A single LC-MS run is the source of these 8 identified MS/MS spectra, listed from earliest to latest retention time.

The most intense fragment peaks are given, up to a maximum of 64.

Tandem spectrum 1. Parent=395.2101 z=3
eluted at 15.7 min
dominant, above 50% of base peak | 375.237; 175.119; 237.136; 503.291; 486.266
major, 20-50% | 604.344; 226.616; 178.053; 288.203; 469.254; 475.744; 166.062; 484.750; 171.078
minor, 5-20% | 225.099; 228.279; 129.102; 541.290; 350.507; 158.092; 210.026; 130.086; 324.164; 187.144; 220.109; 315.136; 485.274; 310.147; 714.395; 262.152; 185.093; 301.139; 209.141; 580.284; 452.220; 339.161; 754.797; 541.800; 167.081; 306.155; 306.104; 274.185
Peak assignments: 175.119 [y1 +R]; 288.203 [y2 +L]; 375.237 [y3 +S]; 503.291 [y4 +Q]; 604.344 [y5 +T]; 237.136 [b2 +VH]; 324.164 [b3 +S]; 452.220 [b4 +Q]; 226.616 [b4++]; 580.284 [b5 +Q]; 158.092 [y1-NH3]; 485.274 [y4-H2O]; 486.266 [y4-NH3]; 714.395 [y6-H2O]; 306.155 [b3-H2O]; 209.141 [a2]; 225.099 [int HS]
Proposed peptide: VHSQQTQSLR
Conf.: very high, 99%
Precursor error: -1.7 ppm | Order not fixed by the main ion series: V1-H2

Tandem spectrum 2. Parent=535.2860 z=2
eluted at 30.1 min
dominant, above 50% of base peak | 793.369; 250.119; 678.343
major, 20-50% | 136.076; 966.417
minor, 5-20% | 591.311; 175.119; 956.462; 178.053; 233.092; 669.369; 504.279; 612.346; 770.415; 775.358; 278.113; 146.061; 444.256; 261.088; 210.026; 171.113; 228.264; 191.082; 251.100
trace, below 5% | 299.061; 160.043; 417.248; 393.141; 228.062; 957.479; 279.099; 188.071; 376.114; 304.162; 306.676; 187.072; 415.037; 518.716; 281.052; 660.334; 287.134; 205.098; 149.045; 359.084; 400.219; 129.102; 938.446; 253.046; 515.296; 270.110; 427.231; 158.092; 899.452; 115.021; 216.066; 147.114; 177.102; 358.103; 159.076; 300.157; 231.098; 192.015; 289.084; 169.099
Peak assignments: 175.119 [y1 +R]; 444.256 [y4 +PTA]; 515.296 [y5 +A]; 612.346 [y6 +P]; 306.676 [y6++]; 669.369 [y7 +G]; 770.415 [y8 +T]; 899.452 [y9 +E]; 171.113 [b2 +IG]; 300.157 [b3 +E]; 158.092 [y1-NH3]; 427.231 [y4-NH3]
Proposed peptide: IGETGPAPTAR
Conf.: very high, 99%
Precursor error: +1.0 ppm | Order not fixed by the main ion series: I1-G2, P8-A10

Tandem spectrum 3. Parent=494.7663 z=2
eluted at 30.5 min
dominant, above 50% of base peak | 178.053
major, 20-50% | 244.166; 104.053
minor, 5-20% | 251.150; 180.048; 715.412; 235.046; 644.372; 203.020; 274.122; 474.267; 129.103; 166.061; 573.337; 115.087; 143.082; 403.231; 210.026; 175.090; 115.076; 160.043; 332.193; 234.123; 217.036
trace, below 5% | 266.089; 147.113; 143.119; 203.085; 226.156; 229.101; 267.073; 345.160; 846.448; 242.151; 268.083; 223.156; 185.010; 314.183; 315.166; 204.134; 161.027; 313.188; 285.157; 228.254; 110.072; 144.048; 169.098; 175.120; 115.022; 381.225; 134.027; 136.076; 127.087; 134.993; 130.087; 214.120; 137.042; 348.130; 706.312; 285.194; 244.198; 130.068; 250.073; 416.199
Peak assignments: 147.113 [y1 +K]; 204.134 [y2 +G]; 332.193 [y3 +Q]; 403.231 [y4 +A]; 474.267 [y5 +A]; 573.337 [y6 +V]; 644.372 [y7 +A]; 715.412 [y8 +A]; 846.448 [y9 +M]; 143.082 [b2 +AA]; 274.122 [b3 +M]; 345.160 [b4 +A]; 416.199 [b5 +A]; 129.103 [y1-H2O]; 130.087 [y1-NH3]; 314.183 [y3-H2O]; 315.166 [y3-NH3]; 115.087 [a2]; 242.151 [int AAV]; 313.188 [int AAVA]; 104.053 [Imm-M]
Proposed peptide: AAMAAVAAQGK
Conf.: very high, 99%
Precursor error: +0.9 ppm | Order not fixed by the main ion series: none

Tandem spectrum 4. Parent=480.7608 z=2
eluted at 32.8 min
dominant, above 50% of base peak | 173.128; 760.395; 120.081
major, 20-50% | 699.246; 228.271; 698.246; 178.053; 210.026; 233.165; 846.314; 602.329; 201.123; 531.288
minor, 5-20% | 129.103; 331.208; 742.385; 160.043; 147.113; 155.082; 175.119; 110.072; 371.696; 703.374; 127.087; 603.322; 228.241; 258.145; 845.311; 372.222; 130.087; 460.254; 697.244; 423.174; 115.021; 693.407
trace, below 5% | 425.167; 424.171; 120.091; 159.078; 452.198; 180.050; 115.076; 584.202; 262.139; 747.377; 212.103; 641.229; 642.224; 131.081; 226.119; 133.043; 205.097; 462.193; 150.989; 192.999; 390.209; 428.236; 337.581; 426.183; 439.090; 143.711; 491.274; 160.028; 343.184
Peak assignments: 175.119 [y1 +R]; 331.208 [y3 +GV]; 460.254 [y4 +E]; 531.288 [y5 +A]; 602.329 [y6 +A]; 703.374 [y7 +T]; 760.395 [y8 +G]; 201.123 [b2 +SL]; 258.145 [b3 +G]; 343.184 [y7-H2O++]; 742.385 [y8-H2O]; 371.696 [y8-H2O++]; 428.236 [y9-H2O++]; 173.128 [a2]
Proposed peptide: SLGTAAEGVR
Conf.: very high, 99%
Precursor error: +3.6 ppm | Order not fixed by the main ion series: S1-L2, G8-V9

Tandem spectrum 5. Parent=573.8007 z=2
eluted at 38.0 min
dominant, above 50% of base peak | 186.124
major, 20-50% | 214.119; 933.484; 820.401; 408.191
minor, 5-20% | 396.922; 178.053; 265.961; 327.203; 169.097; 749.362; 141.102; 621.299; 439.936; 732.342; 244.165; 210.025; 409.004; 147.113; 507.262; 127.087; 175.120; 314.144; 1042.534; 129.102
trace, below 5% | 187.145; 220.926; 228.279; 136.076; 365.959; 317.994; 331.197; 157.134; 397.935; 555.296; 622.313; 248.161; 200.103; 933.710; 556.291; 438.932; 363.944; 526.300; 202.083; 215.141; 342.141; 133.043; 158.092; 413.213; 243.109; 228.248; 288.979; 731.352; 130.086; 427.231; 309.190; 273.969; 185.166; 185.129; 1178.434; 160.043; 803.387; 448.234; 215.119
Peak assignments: 147.113 [y1 +K]; 248.161 [y2 +T]; 408.191 [y3 +C[Carbamidomethyl]]; 507.262 [y4 +V]; 621.299 [y5 +N]; 749.362 [y6 +Q]; 820.401 [y7 +A]; 933.484 [y8 +L]; 214.119 [b2 +NV]; 327.203 [b3 +L]; 526.300 [b5 +AQ]; 129.102 [y1-H2O]; 130.086 [y1-NH3]; 731.352 [y6-H2O]; 732.342 [y6-NH3]; 309.190 [b3-H2O]; 186.124 [a2]; 157.134 [int LA-CO]; 185.129 [int LA]; 200.103 [int AQ]; 243.109 [int QN]; 314.144 [int AQN]; 413.213 [int AQNV]; 427.231 [int LAQN]; 133.043 [Imm-C(cam)]
Proposed peptide: NVLAQNVC[Carbamidomethyl]TK
Conf.: very high, 99%
Precursor error: +0.5 ppm | Order not fixed by the main ion series: N1-V2

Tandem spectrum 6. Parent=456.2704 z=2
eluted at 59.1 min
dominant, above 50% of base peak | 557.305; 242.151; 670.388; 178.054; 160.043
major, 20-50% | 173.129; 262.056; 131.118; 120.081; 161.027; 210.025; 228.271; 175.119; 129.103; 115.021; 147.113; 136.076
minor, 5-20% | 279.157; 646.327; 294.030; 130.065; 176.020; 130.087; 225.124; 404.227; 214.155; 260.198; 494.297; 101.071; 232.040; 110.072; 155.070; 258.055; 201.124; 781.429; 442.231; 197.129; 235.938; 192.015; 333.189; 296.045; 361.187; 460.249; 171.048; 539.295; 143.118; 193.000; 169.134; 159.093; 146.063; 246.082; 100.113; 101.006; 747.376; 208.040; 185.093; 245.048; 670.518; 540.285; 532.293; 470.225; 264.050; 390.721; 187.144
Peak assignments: 175.119 [y1 +R]; 361.187 [y3 +GE]; 460.249 [y4 +V]; 557.305 [y5 +P]; 279.157 [y5++]; 670.388 [y6 +L]; 242.151 [b2 +IQ]; 539.295 [y5-H2O]; 540.285 [y5-NH3]; 781.429 [y7-NH3]; 390.721 [y7-H2O++]; 225.124 [b2-NH3]; 214.155 [a2]; 101.071 [Imm-Q]
Proposed peptide: IQLPVGER
Conf.: very high, 99%
Precursor error: +2.9 ppm | Order not fixed by the main ion series: I1-Q2, G6-E7
Probably mixed in: VFTSWTGGGAAASR (3+, m/z 456.56): 333.189 [y3]; 404.227 [y4]; 646.327 [y8]; 747.376 [y9]

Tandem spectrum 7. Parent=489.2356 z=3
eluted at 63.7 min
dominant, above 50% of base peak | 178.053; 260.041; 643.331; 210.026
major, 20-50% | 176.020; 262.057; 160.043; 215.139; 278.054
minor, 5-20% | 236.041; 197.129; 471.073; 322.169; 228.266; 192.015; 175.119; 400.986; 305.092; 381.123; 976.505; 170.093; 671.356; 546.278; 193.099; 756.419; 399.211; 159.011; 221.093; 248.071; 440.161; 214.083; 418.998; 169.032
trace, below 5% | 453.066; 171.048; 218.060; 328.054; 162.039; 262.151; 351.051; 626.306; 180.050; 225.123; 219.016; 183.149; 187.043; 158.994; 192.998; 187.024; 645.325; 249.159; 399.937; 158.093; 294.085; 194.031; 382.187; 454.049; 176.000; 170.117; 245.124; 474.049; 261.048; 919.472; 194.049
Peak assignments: 175.119 [y1 +R]; 262.151 [y2 +S]; 399.211 [y3 +H]; 546.278 [y4 +F]; 643.331 [y5 +P]; 322.169 [y5++]; 756.419 [y6 +I]; 919.472 [y7 +Y]; 976.505 [y8 +G]; 158.093 [y1-NH3]; 245.124 [y2-NH3]; 382.187 [y3-NH3]; 626.306 [y5-NH3]; 225.123 [b2-H2O]; 215.139 [a2]
Proposed peptide: EISC[Carbamidomethyl]GYIPFHSR
Conf.: very high, 99%
Precursor error: +2.0 ppm | Order not fixed by the main ion series: E1-C4

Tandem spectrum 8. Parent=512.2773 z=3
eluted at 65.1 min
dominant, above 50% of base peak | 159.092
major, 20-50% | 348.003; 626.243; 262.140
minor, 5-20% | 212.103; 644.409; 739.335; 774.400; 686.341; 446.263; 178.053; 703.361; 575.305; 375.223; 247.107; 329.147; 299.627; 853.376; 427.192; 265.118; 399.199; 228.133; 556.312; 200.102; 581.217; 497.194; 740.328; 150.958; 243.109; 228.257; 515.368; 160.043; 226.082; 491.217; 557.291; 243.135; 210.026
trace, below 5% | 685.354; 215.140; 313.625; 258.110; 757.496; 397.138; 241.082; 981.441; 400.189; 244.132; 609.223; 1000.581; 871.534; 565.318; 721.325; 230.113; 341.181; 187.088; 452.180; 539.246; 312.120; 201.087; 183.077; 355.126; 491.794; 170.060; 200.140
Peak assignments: 515.368 [y4]; 644.409 [y5 +E]; 757.496 [y6 +I]; 871.534 [y7 +N]; 1000.581 [y8 +E]; 565.318 [y9++ +E]; 491.794 [y8-H2O++]; 556.312 [y9-H2O++]; 686.341 [b11-NH3++]; 265.118 [a2]
Proposed peptide: EYIEENIELVRK
Conf.: high, 90%
Precursor error: +4.0 ppm | Order not fixed by the main ion series: E1-I3, L9-K12

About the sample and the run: The biological material was derived from Temnothorax nylanderi. The study asks how the cestode Anomotaenia brevis changes its ant intermediate host Temnothorax nylanderi, which lives longer and changes behaviour and colour when infected. Haemolymph proteomes of infected ants and uninfected ants were compared to find parasite-secreted proteins and shifts in host proteins. The digesting enzyme was trypsin. Note that the data were acquired on Q Exactive HF with HCD fragmentation.